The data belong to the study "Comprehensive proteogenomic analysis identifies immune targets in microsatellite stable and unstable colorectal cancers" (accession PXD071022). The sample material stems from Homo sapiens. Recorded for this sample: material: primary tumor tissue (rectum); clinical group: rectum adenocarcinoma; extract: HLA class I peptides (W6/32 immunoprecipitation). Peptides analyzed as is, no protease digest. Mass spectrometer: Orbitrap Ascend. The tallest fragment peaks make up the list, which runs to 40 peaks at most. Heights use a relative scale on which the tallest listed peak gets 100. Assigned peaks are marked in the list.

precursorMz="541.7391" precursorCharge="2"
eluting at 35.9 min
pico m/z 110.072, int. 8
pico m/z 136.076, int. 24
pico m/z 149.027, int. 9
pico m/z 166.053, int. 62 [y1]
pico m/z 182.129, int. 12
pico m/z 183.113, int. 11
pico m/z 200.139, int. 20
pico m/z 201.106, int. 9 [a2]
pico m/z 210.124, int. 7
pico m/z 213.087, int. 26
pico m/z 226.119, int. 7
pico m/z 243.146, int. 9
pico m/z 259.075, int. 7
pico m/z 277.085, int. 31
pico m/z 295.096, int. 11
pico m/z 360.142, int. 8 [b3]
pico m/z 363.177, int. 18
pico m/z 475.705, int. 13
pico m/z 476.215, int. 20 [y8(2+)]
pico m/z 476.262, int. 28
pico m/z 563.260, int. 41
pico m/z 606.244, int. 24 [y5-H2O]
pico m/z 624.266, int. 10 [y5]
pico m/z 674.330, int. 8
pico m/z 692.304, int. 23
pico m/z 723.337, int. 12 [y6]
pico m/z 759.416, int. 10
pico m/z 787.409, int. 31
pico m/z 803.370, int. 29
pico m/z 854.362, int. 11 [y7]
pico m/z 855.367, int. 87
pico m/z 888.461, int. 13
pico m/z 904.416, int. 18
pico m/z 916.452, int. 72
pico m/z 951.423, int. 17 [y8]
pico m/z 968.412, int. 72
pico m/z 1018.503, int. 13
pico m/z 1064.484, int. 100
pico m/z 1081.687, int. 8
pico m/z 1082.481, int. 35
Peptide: MPMVTDNKM(ox) [99%]
Chemical formula: C43H75N11O15S3
Calculated monoisotopic mass: 1081.4606 Da
Precursor error: +2.8 ppm
Intensity explained: 18%
Backbone bonds with an ion: 5 of 8
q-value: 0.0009
From protein: Serine/threonine-protein kinase ATR (ATR, Q13535)
Organism: Homo sapiens
Measured neutral mass: 1081.464 Da
Order not shown by the fragments: T5-K8
Probable co-eluting peptide: LPQHPDVEM(ox), charge 2, m/z 541.25; its peaks: 295.10 y2 | 476.26 b4 | 787.41 b7 | 916.45 b8 | 968.41 y8